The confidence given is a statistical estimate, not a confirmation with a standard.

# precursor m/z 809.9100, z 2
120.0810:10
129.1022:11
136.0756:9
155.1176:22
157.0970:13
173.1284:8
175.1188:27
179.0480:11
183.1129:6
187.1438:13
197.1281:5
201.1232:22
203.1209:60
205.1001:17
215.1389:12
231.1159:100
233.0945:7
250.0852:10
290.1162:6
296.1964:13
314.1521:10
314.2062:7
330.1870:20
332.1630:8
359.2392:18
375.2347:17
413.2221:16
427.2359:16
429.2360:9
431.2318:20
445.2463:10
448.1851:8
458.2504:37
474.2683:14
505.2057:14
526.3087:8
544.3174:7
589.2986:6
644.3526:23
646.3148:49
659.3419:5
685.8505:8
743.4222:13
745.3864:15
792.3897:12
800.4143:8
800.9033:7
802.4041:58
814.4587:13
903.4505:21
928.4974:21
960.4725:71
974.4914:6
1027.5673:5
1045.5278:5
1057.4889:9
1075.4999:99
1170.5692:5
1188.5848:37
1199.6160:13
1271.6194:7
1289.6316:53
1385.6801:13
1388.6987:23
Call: VMVTIDGTGVGDDALR
Est. probability: 0.99
Chemical formula: C67H115N19O25S; Theoretical neutral mass: 1617.8032 Da; Precursor error: +1.4 ppm; Matched intensity: 74%; Backbone bonds with an ion: 13 of 15; Residues the ladder does not order: V1-M2, A14-L15
Fragment matches: int GV-CO at 129.1022 | int GV at 157.0970 | int VT-CO at 173.1284 | y1+ at 175.1188 | int VT-H2O at 183.1129 | int TI-CO at 187.1438 | int TI-H2O at 197.1281 | int VT at 201.1232 | a2+ at 203.1209 | int TI at 215.1389 | b2+ at 231.1159 | int VTI-H2O at 296.1964 | int MVT-H2O at 314.1521 | int VTI at 314.2062 | b3+ at 330.1870 | int MVT at 332.1630 | y3+ at 359.2392 | b4-H2O+ at 413.2221 | int VTID at 429.2360 | b4+ at 431.2318 | int MVTI at 445.2463 | y4+ at 474.2683 | b5-H2O+ at 526.3087 | b5+ at 544.3174 | y5+ at 589.2986 | y6+ at 646.3148 | b6+ at 659.3419 | y14-H2O++ at 685.8505 | y7+ at 745.3864 | parent-H2O++ at 800.9033 | y8+ at 802.4041 | y9+ at 903.4505 | y10+ at 960.4725 | y11-H2O+ at 1057.4889 | y11+ at 1075.4999 | y12-H2O+ at 1170.5692 | y12+ at 1188.5848 | y13-H2O+ at 1271.6194 | y13+ at 1289.6316 | y14+ at 1388.6987

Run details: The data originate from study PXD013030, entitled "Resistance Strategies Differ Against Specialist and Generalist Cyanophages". Conditions of this sample: organism: Synechococcus; treatment: cyanophage infection. The peptides come from proteins digested with trypsin. Acquisition details: instrument Q Exactive, fragmentation HCD.